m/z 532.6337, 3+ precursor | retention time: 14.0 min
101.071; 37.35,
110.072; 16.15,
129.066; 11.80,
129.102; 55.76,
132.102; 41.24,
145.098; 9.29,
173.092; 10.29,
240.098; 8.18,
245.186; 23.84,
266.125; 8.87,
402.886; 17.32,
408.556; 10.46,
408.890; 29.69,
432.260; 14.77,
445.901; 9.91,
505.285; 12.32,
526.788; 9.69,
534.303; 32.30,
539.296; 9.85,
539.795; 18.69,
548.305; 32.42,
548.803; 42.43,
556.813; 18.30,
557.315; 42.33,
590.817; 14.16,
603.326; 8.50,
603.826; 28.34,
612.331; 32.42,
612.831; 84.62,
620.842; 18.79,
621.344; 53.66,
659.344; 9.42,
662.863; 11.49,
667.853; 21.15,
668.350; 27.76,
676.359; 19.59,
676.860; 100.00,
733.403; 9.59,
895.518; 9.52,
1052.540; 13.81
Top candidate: ATKSKQHLGGSQQLL, 90%
Calculated monoisotopic mass: 1594.8791 Da
Share of listed intensity explained: 29%
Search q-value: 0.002
Species: Homo sapiens
Neutral mass: 1594.879 Da
Order taken from the database: A1-T2, K3-S11
Peaks accounted for: 101.07 (immonium Q), 110.07 (immonium H), 132.10 (y1), 145.10 (a2), 173.09 (b2), 245.19 (y2), 539.30 (b11-H2O^2), 548.31 (b11^2), 548.80 (b11^2 iso1), 603.33 (b12-H2O^2), 612.33 (b12^2), 676.36 (b13^2)

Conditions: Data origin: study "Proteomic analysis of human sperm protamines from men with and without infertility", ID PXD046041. Biological source: Homo sapiens. Recorded for this sample: material: sperm; extract: acid-extracted protamines, gel bands of protamine 1 and 2. Proteins were subjected to digestion with chymotrypsin. Measured on Orbitrap Fusion Lumos.